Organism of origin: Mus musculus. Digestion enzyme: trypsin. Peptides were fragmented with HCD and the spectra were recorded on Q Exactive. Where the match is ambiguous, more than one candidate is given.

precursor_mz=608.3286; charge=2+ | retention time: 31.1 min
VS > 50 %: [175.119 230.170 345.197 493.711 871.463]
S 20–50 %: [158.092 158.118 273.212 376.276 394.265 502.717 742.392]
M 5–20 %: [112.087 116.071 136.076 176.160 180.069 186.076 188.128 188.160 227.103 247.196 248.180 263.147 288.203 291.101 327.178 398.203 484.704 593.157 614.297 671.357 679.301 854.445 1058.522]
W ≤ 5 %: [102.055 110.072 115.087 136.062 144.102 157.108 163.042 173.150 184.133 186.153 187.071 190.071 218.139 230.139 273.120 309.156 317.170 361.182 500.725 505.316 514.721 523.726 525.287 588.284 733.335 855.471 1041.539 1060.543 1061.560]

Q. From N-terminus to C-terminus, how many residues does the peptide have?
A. 9 residues long.

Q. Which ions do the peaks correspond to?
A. 175.119 = y1 +R, 361.182 = y3 +AD, 871.463 = y8, 345.197 = b1 +[TMT6plex]-D, 671.357 = b4 +PTQ, 742.392 = b5 +A, 855.471 = b6 +I, 1041.539 = b8 +AD, 157.108 = y1-H2O, 158.092 = y1-NH3, 273.120 = y2-NH3, 525.287 = b3-H2O, 398.203 = PTQA internal, 112.087 = imm(R-NH3), 230.170 = intact tag

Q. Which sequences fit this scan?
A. [TMT6plex]-DPTQAIADR (0.95)

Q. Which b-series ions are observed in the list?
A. b1, b4, b5, b6 and b8.

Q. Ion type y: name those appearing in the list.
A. y1, y3 and y8.